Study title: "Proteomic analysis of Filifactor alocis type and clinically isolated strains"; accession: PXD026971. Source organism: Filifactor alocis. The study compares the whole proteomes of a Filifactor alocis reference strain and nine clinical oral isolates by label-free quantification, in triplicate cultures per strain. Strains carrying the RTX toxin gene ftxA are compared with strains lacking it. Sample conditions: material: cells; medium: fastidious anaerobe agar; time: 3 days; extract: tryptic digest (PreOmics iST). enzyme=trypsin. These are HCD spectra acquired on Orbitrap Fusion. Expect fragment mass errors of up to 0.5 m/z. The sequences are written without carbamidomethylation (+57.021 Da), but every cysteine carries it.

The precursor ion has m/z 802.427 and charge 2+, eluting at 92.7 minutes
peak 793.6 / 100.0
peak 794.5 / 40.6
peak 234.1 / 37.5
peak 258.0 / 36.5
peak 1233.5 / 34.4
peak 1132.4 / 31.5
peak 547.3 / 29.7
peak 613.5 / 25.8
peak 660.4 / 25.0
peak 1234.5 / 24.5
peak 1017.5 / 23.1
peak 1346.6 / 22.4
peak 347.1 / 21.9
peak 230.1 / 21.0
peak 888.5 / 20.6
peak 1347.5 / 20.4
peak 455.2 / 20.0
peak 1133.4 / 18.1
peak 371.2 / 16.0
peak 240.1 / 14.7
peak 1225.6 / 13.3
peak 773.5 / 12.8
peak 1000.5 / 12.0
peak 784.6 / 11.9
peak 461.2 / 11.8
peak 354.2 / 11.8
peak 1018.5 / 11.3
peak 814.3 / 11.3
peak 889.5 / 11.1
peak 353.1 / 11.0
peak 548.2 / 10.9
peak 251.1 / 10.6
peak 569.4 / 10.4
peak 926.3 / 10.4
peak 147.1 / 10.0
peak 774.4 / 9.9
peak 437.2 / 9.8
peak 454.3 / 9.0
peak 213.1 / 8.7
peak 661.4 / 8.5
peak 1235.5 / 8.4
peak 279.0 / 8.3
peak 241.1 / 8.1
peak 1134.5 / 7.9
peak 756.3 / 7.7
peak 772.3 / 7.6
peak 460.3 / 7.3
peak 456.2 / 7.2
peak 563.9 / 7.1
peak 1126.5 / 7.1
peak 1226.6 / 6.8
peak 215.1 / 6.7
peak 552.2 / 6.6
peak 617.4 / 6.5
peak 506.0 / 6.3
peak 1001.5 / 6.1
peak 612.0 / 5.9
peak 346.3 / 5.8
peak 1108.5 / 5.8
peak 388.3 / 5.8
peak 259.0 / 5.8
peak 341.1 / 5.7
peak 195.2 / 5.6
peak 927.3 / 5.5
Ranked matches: {"QELTDEDIISLISK": "99%"}
Formula: C69H118N16O27 | Theoretical neutral mass: 1602.8352 Da | Bond coverage: 12 of 13 | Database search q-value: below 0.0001 | Protein match: YqeY-like protein (HMPREF0389_00377, D6GS21) | Protein positions: 42-55 | Residues the ladder does not order: Q1-E2
Peak assignments: y(1) at 147.1; a(2) at 230.1; y(2) at 234.1; b(2)-H2O at 240.1; b(2) at 258.0; y(3) at 347.1; b(3)-H2O at 353.1; b(3)-NH3 at 354.2; b(3) at 371.2; b(4)-NH3 at 455.2; b(4)-NH3 iso1 at 456.2; y(4) at 460.3; y(5) at 547.3; y(5) iso1 at 548.2; y(11)++ at 617.4; y(6) at 660.4; y(6) iso1 at 661.4; y(7)-NH3 at 756.3; y(7) at 773.5; parent-H2O++ at 793.6; b(7)-NH3 at 814.3; y(8) at 888.5; y(8) iso1 at 889.5; b(8)-H2O at 926.3; y(9)-NH3 at 1000.5; y(9)-NH3 iso1 at 1001.5; y(9) at 1017.5; y(9) iso1 at 1018.5; b(10)-H2O at 1126.5; y(10) at 1132.4; y(10) iso1 at 1133.4; y(11) at 1233.5; y(11) iso1 at 1234.5; y(12) at 1346.6; y(12) iso1 at 1347.5